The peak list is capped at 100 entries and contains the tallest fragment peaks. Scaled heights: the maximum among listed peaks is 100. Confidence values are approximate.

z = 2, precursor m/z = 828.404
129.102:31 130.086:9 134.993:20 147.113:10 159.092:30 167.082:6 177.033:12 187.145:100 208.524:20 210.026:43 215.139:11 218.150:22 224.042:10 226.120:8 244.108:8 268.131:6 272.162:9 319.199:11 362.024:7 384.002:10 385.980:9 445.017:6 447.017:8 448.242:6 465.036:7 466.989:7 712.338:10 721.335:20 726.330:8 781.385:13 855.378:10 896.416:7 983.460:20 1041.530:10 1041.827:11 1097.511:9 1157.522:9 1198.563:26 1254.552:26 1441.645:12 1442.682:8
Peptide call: TIGWTNKEYDETAK - 99%
PTMs: none
Formula: C73H110N18O26
Explained intensity: 56%
Backbone bonds with an ion: 11 of 13
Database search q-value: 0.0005
Neutral mass: 1654.793 Da
Residues whose order the peaks leave open: T1-I2, Y9-D10
Annotation:
m/z 129.10: y1-H2O
m/z 130.09: y1-NH3
m/z 147.11: y1
m/z 159.09: immonium W
m/z 187.15: a2
m/z 215.14: b2
m/z 218.15: y2
m/z 244.11: int GW
m/z 272.16: b3
m/z 319.20: y3
m/z 448.24: y4
m/z 712.34: y12-H2O 2+
m/z 721.34: y12 2+
m/z 726.33: y6
m/z 855.38: y7
m/z 983.46: y8
m/z 1097.51: y9
m/z 1198.56: y10

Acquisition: Digestion was done with trypsin. Precursors were fragmented using HCD; instrument: Q Exactive HF.